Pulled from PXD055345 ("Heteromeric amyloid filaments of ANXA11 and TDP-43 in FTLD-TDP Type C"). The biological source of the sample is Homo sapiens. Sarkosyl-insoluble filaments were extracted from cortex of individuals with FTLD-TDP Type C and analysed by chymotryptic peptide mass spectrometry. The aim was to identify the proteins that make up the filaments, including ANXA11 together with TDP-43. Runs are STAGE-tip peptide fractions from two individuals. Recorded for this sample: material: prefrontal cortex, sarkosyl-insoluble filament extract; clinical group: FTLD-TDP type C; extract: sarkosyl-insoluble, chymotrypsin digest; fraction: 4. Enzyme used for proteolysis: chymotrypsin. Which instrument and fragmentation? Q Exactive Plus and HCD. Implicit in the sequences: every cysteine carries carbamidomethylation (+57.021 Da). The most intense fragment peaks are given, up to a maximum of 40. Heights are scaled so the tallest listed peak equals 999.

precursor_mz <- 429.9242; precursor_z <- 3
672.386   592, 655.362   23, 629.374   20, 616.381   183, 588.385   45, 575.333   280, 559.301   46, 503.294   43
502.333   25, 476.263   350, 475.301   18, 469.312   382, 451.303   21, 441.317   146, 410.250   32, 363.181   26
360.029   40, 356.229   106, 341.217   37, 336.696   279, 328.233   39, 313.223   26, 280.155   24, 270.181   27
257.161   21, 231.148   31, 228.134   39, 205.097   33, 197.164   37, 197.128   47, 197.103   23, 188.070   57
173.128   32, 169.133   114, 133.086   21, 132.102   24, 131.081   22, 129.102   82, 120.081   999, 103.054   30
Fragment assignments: 132.102 -> y1, 476.263 -> y4, 575.333 -> y5, 672.386 -> y6, 336.696 -> y6(2+), 257.161 -> b3, 356.229 -> b4, 469.312 -> b5, 616.381 -> b6, 655.362 -> y6-17, 120.081 -> b3-18(2+), 451.303 -> b5-18, 328.233 -> a4, 441.317 -> a5, 588.385 -> a6, 169.133 -> int(PV-28), 197.128 -> int(PV), 228.134 -> int(AGV), 270.181 -> int(GVI), 341.217 -> int(AGVI), 410.250 -> int(PVGR)
Shortlist:
* KAGVIFPVGRML, probability 99%
Elemental formula: C60H102N16O13S
Precursor mass error: -2.0 ppm
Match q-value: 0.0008
Source protein: Core histone macro-H2A.1 (MACROH2A1, O75367)
Location: 18-29
Taxon: Homo sapiens
Precursor neutral mass: 1286.751 Da